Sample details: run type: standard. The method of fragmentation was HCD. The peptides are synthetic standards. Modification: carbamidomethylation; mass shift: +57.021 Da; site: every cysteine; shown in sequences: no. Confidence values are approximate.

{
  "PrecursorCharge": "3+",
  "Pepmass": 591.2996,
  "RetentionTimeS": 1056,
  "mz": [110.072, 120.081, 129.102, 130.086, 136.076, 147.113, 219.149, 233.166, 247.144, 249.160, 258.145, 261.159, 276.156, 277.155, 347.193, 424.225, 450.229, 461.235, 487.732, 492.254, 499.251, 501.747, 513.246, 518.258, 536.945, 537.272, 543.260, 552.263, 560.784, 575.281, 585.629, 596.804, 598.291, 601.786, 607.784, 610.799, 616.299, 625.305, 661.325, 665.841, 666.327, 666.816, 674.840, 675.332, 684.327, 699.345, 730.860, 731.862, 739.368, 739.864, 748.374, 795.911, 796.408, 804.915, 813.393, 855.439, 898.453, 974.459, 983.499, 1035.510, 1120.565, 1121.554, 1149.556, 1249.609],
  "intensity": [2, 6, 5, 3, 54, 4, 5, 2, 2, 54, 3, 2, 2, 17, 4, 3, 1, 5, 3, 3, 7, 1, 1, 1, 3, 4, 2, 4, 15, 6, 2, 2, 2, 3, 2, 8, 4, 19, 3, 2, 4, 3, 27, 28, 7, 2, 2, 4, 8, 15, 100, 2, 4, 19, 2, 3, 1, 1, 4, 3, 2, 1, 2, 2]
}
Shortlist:
1. YLFVEHQRTHNAEK: secure
PTMs: none
Molecular formula: C79H118N24O23
Monoisotopic mass: 1770.8802 Da
Intensity explained: 83%
Peak assignments: 147.113 (y1); 276.156 (y2); 347.193 (y3); 461.235 (y4); 598.291 (y5); 699.345 (y6); 855.439 (y7); 983.499 (y8); 492.254 (y8^2+); 1120.565 (y9); 560.784 (y9^2+); 1249.609 (y10); 625.305 (y10^2+); 674.840 (y11^2+); 748.374 (y12^2+); 499.251 (y12^3+); 804.915 (y13^2+); 536.945 (y13^3+); 277.155 (b2); 424.225 (b3); 813.393 (b13^2+); 129.102 (y1-H2O); 130.086 (y1-NH3); 258.145 (y2-H2O); 552.263 (y9-NH3^2+); 616.299 (y10-H2O^2+); 665.841 (y11-H2O^2+); 666.327 (y11-NH3^2+); 739.368 (y12-H2O^2+); 795.911 (y13-H2O^2+); 796.408 (y13-NH3^2+); 450.229 (b7-H2O^2+); 739.864 (b12-H2O^2+); 249.160 (a2); 585.629 (precursor-NH3^3+); 219.149 (int. FV-CO); 233.166 (int. LF-CO); 247.144 (int. FV); 261.159 (int. LF); 513.246 (int. FVEH); 110.072 (Imm-H); 120.081 (Imm-F); 136.076 (Imm-Y)